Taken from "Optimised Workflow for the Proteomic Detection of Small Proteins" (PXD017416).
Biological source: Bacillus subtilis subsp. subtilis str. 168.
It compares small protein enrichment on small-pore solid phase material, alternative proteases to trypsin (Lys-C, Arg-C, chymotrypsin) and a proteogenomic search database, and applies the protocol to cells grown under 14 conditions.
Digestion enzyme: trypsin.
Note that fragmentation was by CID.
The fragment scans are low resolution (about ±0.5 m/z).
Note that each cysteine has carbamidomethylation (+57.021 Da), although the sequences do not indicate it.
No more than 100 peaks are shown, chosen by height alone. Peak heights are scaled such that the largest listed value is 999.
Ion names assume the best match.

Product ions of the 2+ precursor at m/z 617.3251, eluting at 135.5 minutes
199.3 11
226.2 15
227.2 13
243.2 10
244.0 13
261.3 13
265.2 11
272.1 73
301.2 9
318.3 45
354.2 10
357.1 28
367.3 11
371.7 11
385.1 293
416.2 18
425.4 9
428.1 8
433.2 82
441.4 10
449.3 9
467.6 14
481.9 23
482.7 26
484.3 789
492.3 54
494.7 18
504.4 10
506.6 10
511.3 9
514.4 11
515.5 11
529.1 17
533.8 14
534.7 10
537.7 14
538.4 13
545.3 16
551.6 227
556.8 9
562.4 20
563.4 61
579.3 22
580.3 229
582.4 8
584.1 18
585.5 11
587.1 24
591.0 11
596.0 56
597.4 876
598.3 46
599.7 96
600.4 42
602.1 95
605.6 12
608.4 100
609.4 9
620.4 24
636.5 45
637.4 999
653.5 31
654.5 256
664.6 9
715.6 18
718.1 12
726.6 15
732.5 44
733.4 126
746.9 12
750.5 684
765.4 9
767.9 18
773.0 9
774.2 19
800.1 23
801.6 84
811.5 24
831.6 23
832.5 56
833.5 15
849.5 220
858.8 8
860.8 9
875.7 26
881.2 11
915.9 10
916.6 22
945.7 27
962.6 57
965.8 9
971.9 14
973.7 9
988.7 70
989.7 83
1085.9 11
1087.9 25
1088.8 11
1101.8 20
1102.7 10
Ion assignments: 318.3 is y3 +GNK; 433.2 is y4 +D; 580.3 is y5 +F; 637.4 is y6 +G; 750.5 is y7 +I; 849.5 is y8 +V; 962.6 is y9 +L; 481.9 is y9++; 272.1 is b2 +[+43.0058]-DI; 385.1 is b3 +L; 484.3 is b4 +V; 597.4 is b5 +I; 654.5 is b6 +G; 801.6 is b7 +F; 916.6 is b8 +D; 563.4 is y5-NH3; 620.4 is y6-NH3; 732.5 is y7-H2O; 733.4 is y7-NH3; 831.6 is y8-H2O; 832.5 is y8-NH3; 636.5 is b6-H2O; 357.1 is a3; 608.4 is parent-H2O++; 598.3 is b5 isotope; 833.5 is y8-NH3 isotope
Best hit: [+43.0058]-DILVIGFDGNK
Confidence in the match: 90%
Calculated monoisotopic mass: 1232.6401 Da | Intensity explained: 76% | Bonds covered: 7 of 10 | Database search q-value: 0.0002 | Source protein: Ribose import binding protein RbsB (rbsB, P36949) | Position in protein: 242-252 | Measured neutral mass: 1232.636 Da | Order not shown by the fragments: D1-I2, G9-K11